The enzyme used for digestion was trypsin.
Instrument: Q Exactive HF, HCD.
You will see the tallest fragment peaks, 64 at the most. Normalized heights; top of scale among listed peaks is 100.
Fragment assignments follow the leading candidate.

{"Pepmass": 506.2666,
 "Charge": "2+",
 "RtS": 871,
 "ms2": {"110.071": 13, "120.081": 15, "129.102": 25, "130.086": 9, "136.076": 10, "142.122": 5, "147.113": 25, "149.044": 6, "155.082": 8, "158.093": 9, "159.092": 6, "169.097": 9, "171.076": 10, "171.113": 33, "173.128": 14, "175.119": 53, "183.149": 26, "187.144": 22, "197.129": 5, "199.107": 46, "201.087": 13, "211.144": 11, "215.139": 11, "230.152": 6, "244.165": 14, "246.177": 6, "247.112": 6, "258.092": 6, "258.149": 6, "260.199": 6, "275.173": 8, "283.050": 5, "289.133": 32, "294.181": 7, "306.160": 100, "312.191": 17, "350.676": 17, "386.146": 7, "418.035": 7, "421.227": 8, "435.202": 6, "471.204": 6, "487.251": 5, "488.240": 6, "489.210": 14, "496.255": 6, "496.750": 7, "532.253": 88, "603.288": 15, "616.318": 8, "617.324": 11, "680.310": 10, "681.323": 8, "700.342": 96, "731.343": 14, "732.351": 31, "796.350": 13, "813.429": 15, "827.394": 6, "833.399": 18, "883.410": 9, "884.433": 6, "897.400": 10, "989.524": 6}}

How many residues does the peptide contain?
9 residues long.

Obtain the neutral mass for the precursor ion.
That works out to 1010.519 Da: (m/z − 1.00728) × 2.

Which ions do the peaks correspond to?
147.113 [y1 +K], 275.173 [y2 +Q], 435.202 [y3 +C[Carbamidomethyl]], 532.253 [y4 +P], 603.288 [y5 +A], 700.342 [y6 +P], 350.676 [y6 2+], 813.429 [y7 +L], 199.107 [b2 +TP], 312.191 [b3 +L], 129.102 [y1-H2O], 130.086 [y1-NH3], 294.181 [b3-H2O], 171.113 [a2]

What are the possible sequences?
#1 TPLPAPC[Carbamidomethyl]QK (99%)

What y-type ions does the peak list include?
y1, y2, y3, y4, y5, y6 and y7.

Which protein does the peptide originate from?
Involucrin (IVL, A0ABI0P6Q9), residues 38 to 46.